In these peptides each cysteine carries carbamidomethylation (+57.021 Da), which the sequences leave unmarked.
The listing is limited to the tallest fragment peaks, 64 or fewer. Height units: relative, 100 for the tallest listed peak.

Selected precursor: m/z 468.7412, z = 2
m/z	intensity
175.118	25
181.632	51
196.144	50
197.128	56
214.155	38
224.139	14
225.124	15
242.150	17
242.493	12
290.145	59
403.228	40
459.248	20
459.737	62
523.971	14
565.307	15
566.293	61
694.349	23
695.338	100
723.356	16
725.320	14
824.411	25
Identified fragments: {"175.118": "y1", "214.155": "a2", "224.139": "b2-H2O", "225.124": "b2-NH3", "242.150": "b2", "290.145": "y2", "403.228": "y3", "459.737": "prec-H2O^2+", "566.293": "y4", "695.338": "y5"}
Peptide candidates: {"IQEYIDR": "secure"}
Modified residues: none | Elemental formula: C41H65N11O14 | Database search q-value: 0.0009 | Protein match: tRNA (guanine(9)-N1)-methyltransferase (TRM10, Q12400) | Position in protein: 66-72

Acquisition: The sample originates from Saccharomyces cerevisiae. Recorded for this sample: strain: BY4741; material: isolated vacuoles; genotype: vps35 deletion; time: stationary phase. Proteins were proteolysed with trypsin. Acquired on Orbitrap Eclipse with HCD.